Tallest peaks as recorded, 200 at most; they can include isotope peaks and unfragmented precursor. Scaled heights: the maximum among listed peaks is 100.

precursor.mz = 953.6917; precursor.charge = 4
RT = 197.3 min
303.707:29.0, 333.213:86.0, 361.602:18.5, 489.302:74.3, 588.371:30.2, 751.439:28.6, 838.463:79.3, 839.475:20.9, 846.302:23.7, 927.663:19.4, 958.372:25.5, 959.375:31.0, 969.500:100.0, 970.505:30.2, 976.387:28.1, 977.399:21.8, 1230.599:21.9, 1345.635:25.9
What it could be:
1. EAFDDNGNIINQGTVDFLETC(cam)LDNFMSYVGVVSK [90%]
Modifications: carbamidomethylation on C21; Molecular formula: C166H251N41O58S2; Calculated mass: 3810.7393 Da; Explained intensity: 87%; Cleavages seen: 9 of 33; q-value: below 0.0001; Protein: NAD(P)H-dependent oxidoreductase (IGS65_002795, A0AAX1K3Y3); Organism: Streptococcus mutans; Residues the ladder does not order: E1-I9, I10-L22, N24-F25, G30-V31, V32-K34
Fragment annotation: 333.213 y3 | 489.302 y5 | 588.371 y6 | 751.439 y7 | 838.463 y8 | 969.500 y9 | 1230.599 y11 | 1345.635 y12 | 976.387 b9 | 846.302 b8-NH3 | 958.372 b9-H2O | 959.375 b9-NH3 | 970.505 y9 13C | 977.399 b9 13C

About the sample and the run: The sample under study is from Streptococcus mutans serotype C. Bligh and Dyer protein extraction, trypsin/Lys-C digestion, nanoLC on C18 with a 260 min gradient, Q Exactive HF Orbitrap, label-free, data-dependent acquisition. Conditions of this sample: material: cytoplasmic membrane; medium: Terleckyj defined medium; genotype: sfp deletion. The protease here was trypsin. Measurements were performed with Q Exactive HF as the instrument.